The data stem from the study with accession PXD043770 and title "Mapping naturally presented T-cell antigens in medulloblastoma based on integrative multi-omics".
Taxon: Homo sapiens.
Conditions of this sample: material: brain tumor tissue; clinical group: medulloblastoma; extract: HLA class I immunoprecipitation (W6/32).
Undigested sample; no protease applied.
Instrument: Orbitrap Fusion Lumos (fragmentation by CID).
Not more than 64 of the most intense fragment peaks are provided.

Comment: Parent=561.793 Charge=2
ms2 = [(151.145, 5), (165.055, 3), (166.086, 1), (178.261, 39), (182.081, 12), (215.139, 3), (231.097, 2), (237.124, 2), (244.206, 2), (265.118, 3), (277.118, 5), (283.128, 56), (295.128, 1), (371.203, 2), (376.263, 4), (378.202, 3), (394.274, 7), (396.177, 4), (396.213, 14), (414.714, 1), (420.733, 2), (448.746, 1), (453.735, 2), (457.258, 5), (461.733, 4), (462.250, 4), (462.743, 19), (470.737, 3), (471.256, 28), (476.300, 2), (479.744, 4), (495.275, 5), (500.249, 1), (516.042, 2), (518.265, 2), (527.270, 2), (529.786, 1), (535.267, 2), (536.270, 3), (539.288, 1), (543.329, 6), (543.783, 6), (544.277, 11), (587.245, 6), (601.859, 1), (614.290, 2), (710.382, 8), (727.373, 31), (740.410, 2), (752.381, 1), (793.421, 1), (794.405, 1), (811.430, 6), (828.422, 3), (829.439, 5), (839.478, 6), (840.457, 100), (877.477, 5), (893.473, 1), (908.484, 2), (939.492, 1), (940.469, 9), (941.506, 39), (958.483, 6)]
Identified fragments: {"182.081": "y1", "283.128": "y2", "396.213": "y3", "752.381": "y6", "908.484": "y7", "371.203": "b3", "500.249": "b4", "614.290": "b5", "727.373": "b6", "840.457": "b7", "420.733": "b7++", "941.506": "b8", "471.256": "b8++", "265.118": "y2-H2O", "378.202": "y3-H2O", "495.275": "y8-H2O++", "462.250": "b8-H2O++", "462.743": "b8-NH3++", "215.139": "int. IT"}
Call: DVRENIITY
How sure: 99%
Modified residues: none
Elemental formula: C49H79N13O17
Theoretical neutral mass: 1121.5717 Da
Cleavages seen: 7 of 8
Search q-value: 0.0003
Stretches of unproven order: D1-V2
Probably co-isolated: ETVRELTEF (2+, m/z 562.28): y1 166.086, b2 231.097, y2 295.128, y3 396.177, y6 794.405, b7 829.439, y7 893.473, b8 958.483